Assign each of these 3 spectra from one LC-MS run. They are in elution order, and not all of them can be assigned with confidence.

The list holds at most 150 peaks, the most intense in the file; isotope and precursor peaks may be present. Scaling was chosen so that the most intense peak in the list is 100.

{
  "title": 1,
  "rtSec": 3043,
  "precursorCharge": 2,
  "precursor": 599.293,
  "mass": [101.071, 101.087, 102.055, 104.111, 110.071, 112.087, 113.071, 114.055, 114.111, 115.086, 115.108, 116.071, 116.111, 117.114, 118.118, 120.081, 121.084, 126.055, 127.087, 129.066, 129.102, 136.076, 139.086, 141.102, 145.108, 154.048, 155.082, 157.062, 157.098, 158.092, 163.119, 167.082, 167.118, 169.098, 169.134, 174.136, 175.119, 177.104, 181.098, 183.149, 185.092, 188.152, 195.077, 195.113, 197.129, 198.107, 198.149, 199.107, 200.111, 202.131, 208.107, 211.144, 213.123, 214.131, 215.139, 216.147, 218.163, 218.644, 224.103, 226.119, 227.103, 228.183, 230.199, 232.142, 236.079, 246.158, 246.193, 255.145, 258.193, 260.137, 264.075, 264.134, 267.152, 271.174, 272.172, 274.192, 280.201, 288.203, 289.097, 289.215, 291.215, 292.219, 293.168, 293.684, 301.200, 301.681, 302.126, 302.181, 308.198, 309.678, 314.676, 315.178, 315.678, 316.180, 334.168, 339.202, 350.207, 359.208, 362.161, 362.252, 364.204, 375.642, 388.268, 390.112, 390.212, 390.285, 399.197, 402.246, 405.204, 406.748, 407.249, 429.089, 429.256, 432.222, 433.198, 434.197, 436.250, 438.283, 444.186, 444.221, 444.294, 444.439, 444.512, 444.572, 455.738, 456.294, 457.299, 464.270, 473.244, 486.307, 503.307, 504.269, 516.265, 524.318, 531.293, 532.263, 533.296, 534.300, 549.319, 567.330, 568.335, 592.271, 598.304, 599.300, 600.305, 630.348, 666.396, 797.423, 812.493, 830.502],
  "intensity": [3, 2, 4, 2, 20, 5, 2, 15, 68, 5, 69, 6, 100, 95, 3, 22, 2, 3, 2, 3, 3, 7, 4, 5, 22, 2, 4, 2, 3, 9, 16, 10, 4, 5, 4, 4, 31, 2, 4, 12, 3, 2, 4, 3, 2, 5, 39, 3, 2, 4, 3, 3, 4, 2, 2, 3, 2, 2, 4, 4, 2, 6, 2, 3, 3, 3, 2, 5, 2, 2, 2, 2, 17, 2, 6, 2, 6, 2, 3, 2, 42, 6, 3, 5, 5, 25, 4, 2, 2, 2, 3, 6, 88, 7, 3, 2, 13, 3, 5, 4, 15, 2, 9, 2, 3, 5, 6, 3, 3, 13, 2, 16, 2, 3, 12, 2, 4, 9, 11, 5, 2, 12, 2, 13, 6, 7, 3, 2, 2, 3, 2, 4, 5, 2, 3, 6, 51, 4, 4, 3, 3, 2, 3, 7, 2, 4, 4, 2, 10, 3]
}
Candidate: none found
Neutral mass: 1196.571 Da

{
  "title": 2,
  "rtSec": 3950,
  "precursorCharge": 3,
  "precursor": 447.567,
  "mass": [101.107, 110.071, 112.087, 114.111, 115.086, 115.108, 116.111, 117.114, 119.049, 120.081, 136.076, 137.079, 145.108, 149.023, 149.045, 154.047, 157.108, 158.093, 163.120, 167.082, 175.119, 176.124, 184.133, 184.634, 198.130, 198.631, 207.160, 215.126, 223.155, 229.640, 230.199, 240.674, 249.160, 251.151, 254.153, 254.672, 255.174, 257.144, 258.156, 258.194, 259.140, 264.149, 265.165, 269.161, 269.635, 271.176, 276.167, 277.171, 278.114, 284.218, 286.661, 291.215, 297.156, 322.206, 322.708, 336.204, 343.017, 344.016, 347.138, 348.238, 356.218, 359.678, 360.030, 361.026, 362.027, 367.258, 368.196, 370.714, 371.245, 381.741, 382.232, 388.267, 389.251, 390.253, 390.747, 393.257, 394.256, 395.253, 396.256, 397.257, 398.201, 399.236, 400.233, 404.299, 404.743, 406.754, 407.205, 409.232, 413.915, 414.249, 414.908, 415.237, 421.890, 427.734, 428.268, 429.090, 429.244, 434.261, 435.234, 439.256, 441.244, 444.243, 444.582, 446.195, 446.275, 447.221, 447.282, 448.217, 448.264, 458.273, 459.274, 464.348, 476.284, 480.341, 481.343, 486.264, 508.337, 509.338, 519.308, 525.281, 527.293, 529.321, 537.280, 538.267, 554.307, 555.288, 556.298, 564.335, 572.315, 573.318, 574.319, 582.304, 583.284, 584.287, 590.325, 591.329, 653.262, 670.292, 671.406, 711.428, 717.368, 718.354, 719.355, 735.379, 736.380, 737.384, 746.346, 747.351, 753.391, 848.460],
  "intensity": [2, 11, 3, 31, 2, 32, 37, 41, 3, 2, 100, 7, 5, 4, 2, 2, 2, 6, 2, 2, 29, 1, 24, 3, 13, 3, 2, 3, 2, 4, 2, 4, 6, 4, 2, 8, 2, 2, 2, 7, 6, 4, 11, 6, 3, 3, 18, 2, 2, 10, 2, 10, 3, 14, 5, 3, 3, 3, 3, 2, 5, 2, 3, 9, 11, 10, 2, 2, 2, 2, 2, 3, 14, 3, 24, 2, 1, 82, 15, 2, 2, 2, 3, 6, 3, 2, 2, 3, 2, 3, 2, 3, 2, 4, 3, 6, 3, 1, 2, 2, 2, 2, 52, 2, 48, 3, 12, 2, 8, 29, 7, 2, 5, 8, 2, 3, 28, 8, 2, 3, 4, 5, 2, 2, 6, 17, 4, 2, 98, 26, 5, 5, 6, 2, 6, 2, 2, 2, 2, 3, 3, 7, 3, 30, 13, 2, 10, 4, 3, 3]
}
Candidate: [iTRAQ4plex]-LHLYNS[Phospho]LTR
Est. probability: 90%
Formula: C54[13C]3H94N16[15N]O18P; Intensity explained: 61%; Neutral mass: 1339.679 Da; Residues whose order the peaks leave open: N5-S6
Ion assignments:
ion	m/z
immonium Y	136.076
y5-H3PO4	572.315
b2	395.253
reporter ion	117.114
reporter ion	116.111
reporter ion	115.108
reporter ion	114.111
y6-H3PO4	735.379
y1	175.119
y4-H3PO4	458.273
b3	508.337
y5-H3PO4 M+1	573.318
y2	276.167
b2 M+1	396.256
y3	389.251
b2++	198.130
y6-H3PO4 M+1	736.380
immonium H	110.071
a2	367.258
b3++	254.672
a3	480.341
b3 M+1	509.338
immonium Y M+1	137.079
y4-H3PO4 M+1	459.274
b1	258.194
y2-NH3	259.140
y1-NH3	158.093
whole tag	145.108
y5-H3PO4 M+2	574.319
b6-H3PO4++	427.734
y4-H3PO4++	229.640
internal-HL	251.151
parent-H3PO4+++ M+1	415.237
y3 M+1	390.253
immonium R-NH3	112.087
y7-H3PO4	848.460
b2++ M+1	198.631
b4++	336.204
internal-YN	278.114
a3 M+1	481.343
y6-H3PO4 M+2	737.384
y5-H3PO4++	286.661
internal-HL-CO	223.155
parent-H3PO4+++	414.908
b4	671.406
b3++ M+1	255.174
y6-H3PO4++	368.196
y2-H2O	258.156
y2 M+1	277.171
y5-NH3	653.262
y1-H2O	157.108
y3-H2O	371.245
b2 M+2	397.257
a1	230.199
y5	670.292
y1 M+1	176.124

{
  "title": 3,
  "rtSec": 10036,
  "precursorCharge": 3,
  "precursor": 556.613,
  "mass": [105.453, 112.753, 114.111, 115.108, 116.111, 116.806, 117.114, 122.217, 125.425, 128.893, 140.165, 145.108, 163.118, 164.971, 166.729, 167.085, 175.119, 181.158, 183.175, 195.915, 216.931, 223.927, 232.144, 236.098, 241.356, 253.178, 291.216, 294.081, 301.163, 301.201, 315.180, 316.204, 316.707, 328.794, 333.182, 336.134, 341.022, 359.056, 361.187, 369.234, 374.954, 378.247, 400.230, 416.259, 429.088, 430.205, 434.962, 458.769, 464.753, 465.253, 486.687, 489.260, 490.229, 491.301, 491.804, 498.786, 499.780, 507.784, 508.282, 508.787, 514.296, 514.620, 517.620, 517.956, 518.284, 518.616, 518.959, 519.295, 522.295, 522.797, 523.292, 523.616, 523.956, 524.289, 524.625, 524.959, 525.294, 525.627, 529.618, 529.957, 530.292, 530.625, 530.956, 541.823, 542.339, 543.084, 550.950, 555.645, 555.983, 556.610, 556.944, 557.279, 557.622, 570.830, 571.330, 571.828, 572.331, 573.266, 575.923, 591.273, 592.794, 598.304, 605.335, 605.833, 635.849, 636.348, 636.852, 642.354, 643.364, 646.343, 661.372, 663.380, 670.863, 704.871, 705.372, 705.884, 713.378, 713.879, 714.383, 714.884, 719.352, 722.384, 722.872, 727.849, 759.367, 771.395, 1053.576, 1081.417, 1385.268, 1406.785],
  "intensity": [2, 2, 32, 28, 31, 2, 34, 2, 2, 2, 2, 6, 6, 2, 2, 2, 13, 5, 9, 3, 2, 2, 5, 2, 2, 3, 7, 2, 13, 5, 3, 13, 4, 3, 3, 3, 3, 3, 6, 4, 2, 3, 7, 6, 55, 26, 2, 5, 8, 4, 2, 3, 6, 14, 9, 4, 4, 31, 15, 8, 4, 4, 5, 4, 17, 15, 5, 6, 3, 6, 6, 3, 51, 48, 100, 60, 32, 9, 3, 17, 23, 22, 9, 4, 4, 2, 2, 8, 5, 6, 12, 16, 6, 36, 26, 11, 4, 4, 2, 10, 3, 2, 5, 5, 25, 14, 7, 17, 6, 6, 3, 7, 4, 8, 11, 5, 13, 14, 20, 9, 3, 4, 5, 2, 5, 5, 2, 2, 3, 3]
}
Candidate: no reliable match
Neutral mass: 1666.817 Da

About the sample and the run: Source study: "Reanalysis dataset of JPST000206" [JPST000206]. Source organism: Homo sapiens. Sample details: strain: HCT116; material: cells; extract: IMAC phosphopeptide enrichment; itraq mix: metastatic clone (116, 117) and non-metastatic parent clone (114, 115). Proteolytic enzyme: trypsin. Instrument = LTQ Orbitrap Velos.